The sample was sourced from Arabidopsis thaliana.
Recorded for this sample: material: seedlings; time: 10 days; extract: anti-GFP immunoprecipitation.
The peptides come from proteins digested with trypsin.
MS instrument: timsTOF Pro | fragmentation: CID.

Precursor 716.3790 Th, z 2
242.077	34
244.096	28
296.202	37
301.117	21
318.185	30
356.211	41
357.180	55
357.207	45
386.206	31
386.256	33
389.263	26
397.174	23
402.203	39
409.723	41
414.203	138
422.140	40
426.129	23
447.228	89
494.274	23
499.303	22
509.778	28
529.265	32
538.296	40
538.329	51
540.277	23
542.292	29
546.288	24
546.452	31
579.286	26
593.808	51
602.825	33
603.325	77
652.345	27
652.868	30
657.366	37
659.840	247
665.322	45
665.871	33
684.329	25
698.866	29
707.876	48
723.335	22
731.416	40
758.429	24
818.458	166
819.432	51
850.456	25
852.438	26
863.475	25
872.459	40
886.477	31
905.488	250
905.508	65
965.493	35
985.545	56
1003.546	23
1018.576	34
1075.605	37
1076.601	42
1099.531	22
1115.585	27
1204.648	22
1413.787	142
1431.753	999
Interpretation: INEGLSSGKVENGK
Chance of being right: 99%
PTMs: none | Molecular formula: C59H102N18O23 | Theoretical neutral mass: 1430.7365 Da | Bonds covered: 10 of 13 | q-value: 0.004 | Measured neutral mass: 1430.743 Da | Residues whose order the peaks leave open: G8-K9, N12-K14
Interpreted peaks: 301.117 -> internal NEG, 318.185 -> y(3), 357.180 -> b(3), 357.207 -> y(7)-H2O^2, 386.206 -> a(4), 397.174 -> b(4)-NH3, 409.723 -> y(8)^2, 414.203 -> b(4), 447.228 -> y(4), 509.778 -> y(10)^2, 529.265 -> y(5)-NH3, 538.296 -> y(11)^2, 546.288 -> y(5), 593.808 -> y(12)-H2O^2, 602.825 -> y(12)^2, 657.366 -> y(6)-NH3, 659.840 -> y(13)^2, 684.329 -> b(7)-NH3, 707.876 -> parent-NH3^2, 731.416 -> y(7), 818.458 -> y(8), 886.477 -> b(9), 905.488 -> y(9), 985.545 -> b(10), 1018.576 -> y(10), 1075.605 -> y(11), 1076.601 -> y(11) iso1, 1204.648 -> y(12), 1431.753 -> parent